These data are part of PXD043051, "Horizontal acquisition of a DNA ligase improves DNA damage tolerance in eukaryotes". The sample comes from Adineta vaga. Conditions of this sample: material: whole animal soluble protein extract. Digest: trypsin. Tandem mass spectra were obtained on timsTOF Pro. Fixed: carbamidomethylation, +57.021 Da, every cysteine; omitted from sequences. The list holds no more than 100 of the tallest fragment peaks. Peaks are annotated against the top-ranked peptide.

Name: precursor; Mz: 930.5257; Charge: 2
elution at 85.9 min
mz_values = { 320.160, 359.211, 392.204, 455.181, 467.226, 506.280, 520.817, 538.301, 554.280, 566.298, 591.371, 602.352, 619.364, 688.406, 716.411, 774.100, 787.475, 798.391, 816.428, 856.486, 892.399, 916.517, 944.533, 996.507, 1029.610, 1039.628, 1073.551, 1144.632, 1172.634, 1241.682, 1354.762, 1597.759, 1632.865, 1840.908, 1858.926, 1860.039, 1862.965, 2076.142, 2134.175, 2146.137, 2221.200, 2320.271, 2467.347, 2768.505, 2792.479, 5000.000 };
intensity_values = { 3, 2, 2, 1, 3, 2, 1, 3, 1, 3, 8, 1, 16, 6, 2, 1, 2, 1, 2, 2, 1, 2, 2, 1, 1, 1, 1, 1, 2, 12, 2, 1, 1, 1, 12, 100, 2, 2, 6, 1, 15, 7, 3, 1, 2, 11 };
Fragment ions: 359.211 b(3)+; 506.280 b(4)+; 554.280 PDIEV internal; 591.371 a(5)+; 619.364 b(5)+; 688.406 y(6)+; 716.411 b(6)+; 787.475 y(7)+; 916.517 y(8)+; 944.533 b(8)+; 1029.610 y(9)+; 1144.632 y(10)+; 1172.634 b(10)+; 1241.682 y(11)+; 1354.762 y(12)+; 1632.865 y(14)+; 1860.039 prec+
Likeliest peptide: KVMFLPDIEVPMTIVK
Confidence in the match: 0.99
PTMs: none; Molecular formula: C87H146N18O22S2; Error: +3.7 ppm; Bond coverage: 9 of 15; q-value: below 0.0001; Neutral mass: 1859.037 Da; Stretches of unproven order: K1-V2, P11-K16
Probably mixed in: GYVFVSGGTDTHLALLDLRPLGLDGAK [z=3] - 320.160 b(3)+; 467.226 b(4)+; 566.298 b(5)+; 1039.628 y(10)+; 2076.142 y(20)+